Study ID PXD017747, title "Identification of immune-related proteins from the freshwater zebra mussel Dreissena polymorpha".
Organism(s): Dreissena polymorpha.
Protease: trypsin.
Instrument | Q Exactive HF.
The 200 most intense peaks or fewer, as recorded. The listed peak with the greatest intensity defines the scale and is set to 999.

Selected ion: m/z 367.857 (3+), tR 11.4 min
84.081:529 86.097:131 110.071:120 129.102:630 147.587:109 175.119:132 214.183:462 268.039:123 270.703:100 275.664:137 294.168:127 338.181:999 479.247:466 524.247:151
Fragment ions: 175.119 = y1; 338.181 = y2; 524.247 = y4; 294.168 = b2; 147.587 = b2(2+); 479.247 = b5; 110.071 = Imm-H
Proposed peptide: RHAGGVADYR
Assignment confidence: almost certain, 99%
Mods: none; Molecular formula: C46H72N18O14; Calculated mass: 1100.5475 Da; Explained intensity: 50%; Bonds covered: 5 of 9; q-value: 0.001; Precursor neutral mass: 1100.549 Da; Stretches of unproven order: R1-H2, A3-G5, A7-D8